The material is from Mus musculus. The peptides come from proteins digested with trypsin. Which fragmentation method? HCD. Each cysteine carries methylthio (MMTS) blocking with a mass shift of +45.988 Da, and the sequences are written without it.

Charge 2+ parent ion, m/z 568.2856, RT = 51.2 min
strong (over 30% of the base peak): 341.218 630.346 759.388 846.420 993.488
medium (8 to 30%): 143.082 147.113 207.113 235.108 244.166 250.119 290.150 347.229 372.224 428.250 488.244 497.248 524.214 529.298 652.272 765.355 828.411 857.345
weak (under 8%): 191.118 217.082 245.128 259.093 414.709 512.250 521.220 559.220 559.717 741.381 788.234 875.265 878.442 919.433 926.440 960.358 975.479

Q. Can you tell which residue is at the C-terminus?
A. It is lysine (K).

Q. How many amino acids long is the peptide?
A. Number of residues: 11.

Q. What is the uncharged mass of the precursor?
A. M = (m/z − 1.00728) × 2 = 1134.557 Da.

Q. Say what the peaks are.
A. [(147.11, "y_1"), (244.17, "y_2"), (341.22, "y_3"), (428.25, "y_4"), (529.30, "y_5"), (630.35, "y_6"), (759.39, "y_7"), (846.42, "y_8"), (993.49, "y_9"), (497.25, "y_9(2+)"), (143.08, "b_2"), (290.15, "b_3"), (741.38, "y_7-H2O"), (828.41, "y_8-H2O"), (414.71, "y_8-H2O(2+)"), (975.48, "y_9-H2O"), (488.24, "y_9-H2O(2+)"), (207.11, "internal-FS-CO"), (217.08, "internal-SE"), (235.11, "internal-FS")]

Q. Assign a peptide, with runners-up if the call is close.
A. {"AAFSETTSPPK": "99%"}

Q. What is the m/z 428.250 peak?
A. The ion y_4 gives the peak at m/z 428.250; it corresponds to the last 4 residues (SPPK), charge 1+.

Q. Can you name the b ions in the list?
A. b2 and b3.

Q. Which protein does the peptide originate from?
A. Origin recognition complex subunit 1 (Orc1, Q9Z1N2), residues 269 to 279.